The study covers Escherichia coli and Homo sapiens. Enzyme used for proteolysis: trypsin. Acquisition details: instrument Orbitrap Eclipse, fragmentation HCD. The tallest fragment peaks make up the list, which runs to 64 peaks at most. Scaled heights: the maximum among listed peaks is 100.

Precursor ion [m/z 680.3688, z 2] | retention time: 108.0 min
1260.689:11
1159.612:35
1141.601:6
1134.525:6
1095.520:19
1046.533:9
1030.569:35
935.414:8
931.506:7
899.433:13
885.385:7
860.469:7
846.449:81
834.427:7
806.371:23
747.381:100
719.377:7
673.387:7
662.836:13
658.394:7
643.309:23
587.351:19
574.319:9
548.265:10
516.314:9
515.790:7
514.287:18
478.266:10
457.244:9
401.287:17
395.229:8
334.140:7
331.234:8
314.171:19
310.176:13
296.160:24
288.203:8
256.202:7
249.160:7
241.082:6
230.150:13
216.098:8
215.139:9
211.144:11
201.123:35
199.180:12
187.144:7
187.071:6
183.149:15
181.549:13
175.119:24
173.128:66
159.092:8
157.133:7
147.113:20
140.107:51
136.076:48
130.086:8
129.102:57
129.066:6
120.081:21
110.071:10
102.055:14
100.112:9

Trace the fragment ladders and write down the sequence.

Charge 2+ and m/z 680.3688 put the neutral mass of the precursor at 1358.723 Da.

y ladder as read from the C-terminus, with water plus a proton (19.018) as the base:
y1 175.119: +156.101 = R
y2 288.203: +113.084 = L/I
y3 401.287: +113.084 = L/I
y4 516.314: +115.027 = D
y5 587.351: +71.037 = A
y6 747.381: +160.030 = C(+57.02)
y7 846.449: +99.068 = V
y? 1030.569: +184.120 = a gap (could be A + L/I, in either order)
y? 1159.612: +129.043 = E
Final y -> MH+: 200.12 = a gap (could be L/I + S, or T + V, in either order)

Series: b; read from: N-terminus; start: a proton (1.007):
b2 201.123: +200.116 = a gap (could be L/I + S, or T + V, in either order)
b? 514.287: +313.164 = residues left unassigned

What the steps support is <gap 200.116>E<gap 184.120>VC[+57.0215]ADLLR; they leave the rest open. Mass does not tell L from I, so L stands for either.

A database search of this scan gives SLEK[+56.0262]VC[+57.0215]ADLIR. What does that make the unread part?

200.116: SL, 200.116 by calculation
184.120: K[+56.0262], 184.121 by calculation
Its calculated mass is 1358.723 Da, and the precursor gives 1358.723.

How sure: probable
What each peak is: 747.381 = y6, 846.449 = y7, 173.128 = a2, 1030.569 = y8, 201.123 = b2, 1159.612 = y9, 175.119 = y1, 296.160 = EK[+56.0262]-18 internal, 587.351 = y5, 314.171 = EK[+56.0262] internal, 514.287 = b4, 401.287 = y3, 102.055 = immonium E, 516.314 = y4, 288.203 = y2, 515.790 = y8^2, 1141.601 = y9-18, 187.071 = AD internal